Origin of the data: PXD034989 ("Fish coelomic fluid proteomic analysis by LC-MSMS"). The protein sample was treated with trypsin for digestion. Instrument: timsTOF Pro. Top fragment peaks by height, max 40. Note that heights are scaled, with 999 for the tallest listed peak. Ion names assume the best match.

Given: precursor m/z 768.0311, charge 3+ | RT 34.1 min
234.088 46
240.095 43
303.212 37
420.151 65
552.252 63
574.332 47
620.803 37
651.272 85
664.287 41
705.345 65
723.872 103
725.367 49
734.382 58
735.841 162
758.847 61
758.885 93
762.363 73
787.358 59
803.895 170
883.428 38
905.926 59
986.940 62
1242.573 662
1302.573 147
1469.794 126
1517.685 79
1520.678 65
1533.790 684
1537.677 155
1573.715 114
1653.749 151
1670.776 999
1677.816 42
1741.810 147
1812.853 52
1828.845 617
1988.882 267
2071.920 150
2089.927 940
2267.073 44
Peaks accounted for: y2 303.21, internal TC(+57.02)SA 420.15, y6 734.38, parent-NH3+++ 762.36, y14++ 787.36, y17-H2O++ 905.93, y11 1302.57, y14 1573.72, y15-NH3 1653.75, y15 1670.78, y16-CH4SO 1677.82, y16 1741.81, y17 1828.85, y18 1988.88, y19-H2O 2071.92, y19 2089.93
Best hit: LVTC(+57.02)SAPTGISNGYM(+15.99)TNTDKR
Estimated probability: 90%
Elemental formula: C94H156N28O35S2; Share of listed intensity explained: 56%; Bond coverage: 9 of 20; Measured neutral mass: 2301.071 Da; Order taken from the database: L1-V2, T8-I10, S11-M15, T16-D19, K20-R21